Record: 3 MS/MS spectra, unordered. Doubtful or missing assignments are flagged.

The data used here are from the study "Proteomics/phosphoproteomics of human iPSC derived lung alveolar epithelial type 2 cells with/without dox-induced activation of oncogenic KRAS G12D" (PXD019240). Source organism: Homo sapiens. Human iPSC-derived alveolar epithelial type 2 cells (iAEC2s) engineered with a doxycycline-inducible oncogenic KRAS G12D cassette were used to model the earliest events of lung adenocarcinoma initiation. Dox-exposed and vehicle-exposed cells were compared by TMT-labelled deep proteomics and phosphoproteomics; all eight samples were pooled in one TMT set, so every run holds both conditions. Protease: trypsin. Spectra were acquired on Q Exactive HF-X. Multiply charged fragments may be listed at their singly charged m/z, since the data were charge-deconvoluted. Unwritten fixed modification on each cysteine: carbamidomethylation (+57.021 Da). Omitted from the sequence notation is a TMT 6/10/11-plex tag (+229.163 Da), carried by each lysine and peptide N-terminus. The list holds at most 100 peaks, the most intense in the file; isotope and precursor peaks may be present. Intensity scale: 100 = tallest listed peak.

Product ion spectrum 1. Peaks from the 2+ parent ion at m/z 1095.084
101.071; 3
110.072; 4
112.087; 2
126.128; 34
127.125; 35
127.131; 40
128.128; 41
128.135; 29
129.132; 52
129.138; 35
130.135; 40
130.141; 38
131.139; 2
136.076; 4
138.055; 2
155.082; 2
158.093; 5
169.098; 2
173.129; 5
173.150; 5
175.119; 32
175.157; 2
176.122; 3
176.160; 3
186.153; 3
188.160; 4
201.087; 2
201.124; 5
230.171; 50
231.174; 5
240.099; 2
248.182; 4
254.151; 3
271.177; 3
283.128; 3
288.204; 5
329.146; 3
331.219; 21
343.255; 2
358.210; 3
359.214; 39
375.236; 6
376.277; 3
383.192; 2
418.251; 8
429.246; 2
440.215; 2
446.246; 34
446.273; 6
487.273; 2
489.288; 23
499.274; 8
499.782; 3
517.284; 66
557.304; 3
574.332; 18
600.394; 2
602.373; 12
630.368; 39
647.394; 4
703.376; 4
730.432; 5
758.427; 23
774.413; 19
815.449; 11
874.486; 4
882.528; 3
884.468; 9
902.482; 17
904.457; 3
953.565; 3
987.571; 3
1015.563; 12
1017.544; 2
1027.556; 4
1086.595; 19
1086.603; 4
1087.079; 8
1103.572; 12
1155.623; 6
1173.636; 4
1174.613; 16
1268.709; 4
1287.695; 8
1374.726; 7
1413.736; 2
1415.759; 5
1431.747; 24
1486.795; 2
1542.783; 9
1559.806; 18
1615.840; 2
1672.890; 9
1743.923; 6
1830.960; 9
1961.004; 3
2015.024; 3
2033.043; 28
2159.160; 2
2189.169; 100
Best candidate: ESAIQGSLASLEAEQASIR (prob. 0.99)
Calculated mass: 2188.1538 Da; Cleavages seen: 17 of 18; From protein: FYVE and coiled-coil domain-containing protein 1 (FYCO1, Q9BQS8); Position in protein: 653-671; Order taken from the database: L11-E12
What each peak is: 175.119 y(1); 288.204 y(2); 375.236 y(3); 446.273 y(4); 574.332 y(5); 703.376 y(6); 774.413 y(7); 1103.572 y(10); 1174.613 y(11); 1287.695 y(12); 1374.726 y(13); 1431.747 y(14); 1559.806 y(15); 1672.890 y(16); 1830.960 y(18); 359.214 b(1); 446.246 b(2); 517.284 b(3); 630.368 b(4); 758.427 b(5); 815.449 b(6); 902.482 b(7); 1015.563 b(8); 1086.603 b(9); 1173.636 b(10); 1415.759 b(12); 1486.795 b(13); 1615.840 b(14); 158.093 y(1)-NH3; 271.177 y(2)-NH3; 358.210 y(3)-NH3; 429.246 y(4)-NH3; 557.304 y(5)-NH3; 1413.736 y(14)-H2O; 1542.783 y(15)-NH3; 499.274 b(3)-H2O; 884.468 b(7)-H2O; 1155.623 b(10)-H2O; 1268.709 b(11)-H2O; 331.219 a(1); 418.251 a(2); 489.288 a(3); 602.373 a(4); 730.432 a(5); 874.486 a(7); 987.571 a(8); 2189.169 prec; 173.129 int. SL-CO; 201.087 int. EA; 201.124 int. SL; 329.146 int. AEQ; 101.071 imm Q; 112.087 imm R-NH3; 230.171 tag ion; 126.128 reporter ion; 127.125 reporter ion; 127.131 reporter ion; 128.128 reporter ion; 128.135 reporter ion; 129.132 reporter ion; 129.138 reporter ion; 130.135 reporter ion; 130.141 reporter ion; 131.139 reporter ion; 176.122 y(1) M+1; 231.174 tag ion M+1

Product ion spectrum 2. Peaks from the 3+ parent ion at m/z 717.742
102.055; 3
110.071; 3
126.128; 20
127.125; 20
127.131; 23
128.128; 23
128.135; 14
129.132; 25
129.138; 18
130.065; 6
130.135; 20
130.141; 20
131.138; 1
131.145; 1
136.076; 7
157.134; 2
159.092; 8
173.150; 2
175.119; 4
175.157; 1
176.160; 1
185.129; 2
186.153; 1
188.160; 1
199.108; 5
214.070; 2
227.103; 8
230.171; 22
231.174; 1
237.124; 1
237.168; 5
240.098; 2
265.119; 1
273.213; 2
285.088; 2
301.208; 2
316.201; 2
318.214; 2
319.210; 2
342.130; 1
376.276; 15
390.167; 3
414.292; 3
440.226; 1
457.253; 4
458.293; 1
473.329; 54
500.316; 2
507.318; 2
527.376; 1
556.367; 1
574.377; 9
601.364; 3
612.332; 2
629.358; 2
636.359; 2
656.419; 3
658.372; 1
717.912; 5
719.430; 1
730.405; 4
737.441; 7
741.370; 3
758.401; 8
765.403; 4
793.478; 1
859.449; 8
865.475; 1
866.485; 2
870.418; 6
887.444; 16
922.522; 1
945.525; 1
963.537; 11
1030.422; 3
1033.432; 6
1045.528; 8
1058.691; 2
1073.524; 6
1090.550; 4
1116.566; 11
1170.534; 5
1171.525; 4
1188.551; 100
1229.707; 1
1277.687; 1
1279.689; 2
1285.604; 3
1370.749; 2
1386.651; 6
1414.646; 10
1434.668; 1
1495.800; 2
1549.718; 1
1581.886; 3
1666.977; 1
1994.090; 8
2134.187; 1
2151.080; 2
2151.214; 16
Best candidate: ALIEHEMKNGIPANR (prob. 0.90)
Calculated mass: 2150.2036 Da; Cleavages seen: 9 of 14; From protein: Acyl-protein thioesterase 2 (LYPLA2, O95372); Position in protein: 101-115; Order taken from the database: M7-G10, P12-N14
What each peak is: 175.119 y(1); 457.253 y(4); 1229.707 y(9); 1495.800 y(11); 301.208 b(1); 414.292 b(2); 527.376 b(3); 656.419 b(4); 793.478 b(5); 922.522 b(6); 1581.886 b(10); 440.226 y(4)-NH3; 273.213 a(1); 2151.214 prec; 102.055 imm E; 110.071 imm H; 230.171 tag ion; 126.128 reporter ion; 127.125 reporter ion; 127.131 reporter ion; 128.128 reporter ion; 128.135 reporter ion; 129.132 reporter ion; 129.138 reporter ion; 130.135 reporter ion; 130.141 reporter ion; 131.138 reporter ion; 131.145 reporter ion; 231.174 tag ion M+1

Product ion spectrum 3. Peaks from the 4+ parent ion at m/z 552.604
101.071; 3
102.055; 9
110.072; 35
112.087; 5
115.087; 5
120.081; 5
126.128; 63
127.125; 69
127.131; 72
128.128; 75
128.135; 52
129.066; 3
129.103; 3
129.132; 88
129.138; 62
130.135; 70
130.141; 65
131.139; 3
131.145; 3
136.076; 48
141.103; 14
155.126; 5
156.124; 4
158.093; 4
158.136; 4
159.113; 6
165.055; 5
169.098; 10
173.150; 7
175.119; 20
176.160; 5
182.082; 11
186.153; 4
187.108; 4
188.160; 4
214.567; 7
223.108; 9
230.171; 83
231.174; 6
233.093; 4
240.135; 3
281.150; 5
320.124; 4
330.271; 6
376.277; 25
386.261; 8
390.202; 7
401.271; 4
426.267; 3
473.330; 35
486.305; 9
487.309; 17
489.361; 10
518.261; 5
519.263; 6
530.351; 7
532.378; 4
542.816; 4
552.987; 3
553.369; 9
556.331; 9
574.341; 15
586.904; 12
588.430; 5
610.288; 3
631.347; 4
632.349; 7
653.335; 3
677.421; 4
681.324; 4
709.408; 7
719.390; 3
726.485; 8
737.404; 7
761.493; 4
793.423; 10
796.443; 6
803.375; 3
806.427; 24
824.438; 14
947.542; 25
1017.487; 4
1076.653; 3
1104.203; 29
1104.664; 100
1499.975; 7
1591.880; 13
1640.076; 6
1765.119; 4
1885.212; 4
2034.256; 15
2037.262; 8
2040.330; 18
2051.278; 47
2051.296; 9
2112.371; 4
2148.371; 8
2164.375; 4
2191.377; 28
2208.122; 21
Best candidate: GRPAATEVKIPKPR (prob. 0.60)
What each peak is: 175.119 y(1); 726.485 y(4); 1765.119 y(12); 158.093 y(1)-NH3; 426.267 b(2)-NH3; 1104.203 prec(2+); 102.055 imm E; 112.087 imm R-NH3; 230.171 tag ion; 126.128 reporter ion; 127.125 reporter ion; 127.131 reporter ion; 128.128 reporter ion; 128.135 reporter ion; 129.132 reporter ion; 129.138 reporter ion; 130.135 reporter ion; 130.141 reporter ion; 131.139 reporter ion; 131.145 reporter ion; 231.174 tag ion M+1